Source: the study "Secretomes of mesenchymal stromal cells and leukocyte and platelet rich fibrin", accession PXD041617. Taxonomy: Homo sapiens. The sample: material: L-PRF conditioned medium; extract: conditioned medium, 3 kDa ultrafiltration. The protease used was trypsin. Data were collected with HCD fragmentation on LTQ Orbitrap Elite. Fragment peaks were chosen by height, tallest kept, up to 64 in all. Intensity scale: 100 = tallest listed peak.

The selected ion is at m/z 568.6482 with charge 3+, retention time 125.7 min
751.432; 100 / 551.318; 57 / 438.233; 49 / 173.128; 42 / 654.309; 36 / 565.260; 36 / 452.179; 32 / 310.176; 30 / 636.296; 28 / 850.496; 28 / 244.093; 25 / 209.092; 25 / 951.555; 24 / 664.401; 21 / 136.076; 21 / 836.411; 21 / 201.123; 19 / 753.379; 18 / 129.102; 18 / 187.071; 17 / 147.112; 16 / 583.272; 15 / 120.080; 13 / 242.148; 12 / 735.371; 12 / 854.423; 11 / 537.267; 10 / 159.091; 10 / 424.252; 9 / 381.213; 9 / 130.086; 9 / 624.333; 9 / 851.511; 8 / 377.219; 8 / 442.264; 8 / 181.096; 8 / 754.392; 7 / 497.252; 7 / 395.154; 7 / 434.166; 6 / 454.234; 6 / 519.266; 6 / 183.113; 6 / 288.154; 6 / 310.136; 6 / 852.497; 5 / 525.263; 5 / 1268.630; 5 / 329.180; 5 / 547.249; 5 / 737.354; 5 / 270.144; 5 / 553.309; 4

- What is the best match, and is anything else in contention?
  EPGEGLAVTVSLIGAYK
Conf.: near certain, 99%

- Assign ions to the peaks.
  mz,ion
751.432,y7
551.318,y5
438.233,y4
173.128,internal-VT-CO
654.309,b7
565.260,b6-H2O
452.179,b5-H2O
310.176,y2
636.296,b7-H2O
850.496,y8
244.093,internal-GEG
209.092,b2-H2O
951.555,y9
664.401,y6
136.076,imm. Y
836.411,b9-H2O
201.123,internal-VT
753.379,b8
129.102,y1-H2O
187.071,internal-GE
147.112,y1
583.272,b6
242.148,internal-GLA
735.371,b8-H2O
854.423,b9
381.213,y3
130.086,y1-NH3
395.154,b4-H2O
183.113,internal-VT-H2O
288.154,internal-TVS
525.263,internal-PGEGLA
270.144,internal-TVS-H2O

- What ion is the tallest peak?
  That peak, m/z 751.432, is y7: the last 7 residues (SLIGAYK), charge 1+.